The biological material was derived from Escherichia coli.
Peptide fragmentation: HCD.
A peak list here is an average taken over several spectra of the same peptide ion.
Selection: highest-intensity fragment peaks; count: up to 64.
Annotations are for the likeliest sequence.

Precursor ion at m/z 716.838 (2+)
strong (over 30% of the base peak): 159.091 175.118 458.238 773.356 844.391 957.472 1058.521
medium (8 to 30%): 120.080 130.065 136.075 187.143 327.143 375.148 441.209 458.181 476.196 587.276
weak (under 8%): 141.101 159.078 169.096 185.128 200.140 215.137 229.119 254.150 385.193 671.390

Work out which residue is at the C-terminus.
Arginine, i.e. R.

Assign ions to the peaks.
* 844.391 = y(7)
* 159.091 = Imm-W
* 175.118 = y(1)
* 458.238 = y(4)
* 773.356 = y(6)
* 957.472 = y(8)
* 1058.521 = y(9)
* 587.276 = y(5)
* 441.209 = y(4)-NH3
* 476.196 = b(4)
* 375.148 = b(3)
* 458.181 = b(4)-H2O
* 187.143 = internal TI-CO
* 169.096 = internal PA
* 215.137 = internal TI
* 185.128 = internal IA
* 141.101 = internal PA-CO

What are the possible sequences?
MGWTIAWEPADR
How sure: confident, 99%
Other possibilities: none in contention

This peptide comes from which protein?
Aminomethyltransferase (gcvT, P27248), residues 251 to 262.

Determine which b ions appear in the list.
b3 and b4.

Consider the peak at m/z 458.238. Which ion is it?
Ion: y(4). m/z: 458.238. Corresponds to the last 4 residues (PADR), charge 1+.

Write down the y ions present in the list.
y1, y4, y5, y6, y7, y8 and y9.